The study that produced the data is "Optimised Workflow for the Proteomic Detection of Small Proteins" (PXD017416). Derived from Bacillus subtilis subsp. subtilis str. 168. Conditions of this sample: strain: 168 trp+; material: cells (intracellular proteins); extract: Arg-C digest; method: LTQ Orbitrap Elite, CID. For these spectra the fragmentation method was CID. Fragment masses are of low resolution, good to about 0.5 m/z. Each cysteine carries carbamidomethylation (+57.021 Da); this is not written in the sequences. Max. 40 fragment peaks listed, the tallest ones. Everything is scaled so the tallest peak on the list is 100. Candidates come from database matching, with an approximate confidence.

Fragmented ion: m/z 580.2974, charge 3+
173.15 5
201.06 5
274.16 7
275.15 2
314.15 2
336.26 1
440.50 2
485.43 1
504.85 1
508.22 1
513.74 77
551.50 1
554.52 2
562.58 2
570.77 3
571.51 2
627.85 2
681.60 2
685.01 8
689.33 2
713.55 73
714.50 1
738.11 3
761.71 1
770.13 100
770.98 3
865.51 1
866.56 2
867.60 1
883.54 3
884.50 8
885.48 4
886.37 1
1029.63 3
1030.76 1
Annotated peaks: {"440.50": "y8²⁺", "554.52": "y10²⁺ +VE", "685.01": "y12²⁺ +NM[Oxidation]", "713.55": "y13²⁺ +G", "770.13": "y14²⁺ +L", "513.74": "y14³⁺", "201.06": "b2 +SL", "173.15": "a2"}
Assignment: SLLGNM[Oxidation]VEGVSKGFER
Confidence in the match: near certain, 99%
Modified residues: oxidation on M6
Monoisotopic mass: 1737.8720 Da
Precursor mass error: -0.9 ppm
Bond coverage: 5 of 15
Protein match: Large ribosomal subunit protein uL6 (rplF, P46898)
Position in protein: 71-86
Observed mass: 1737.870 Da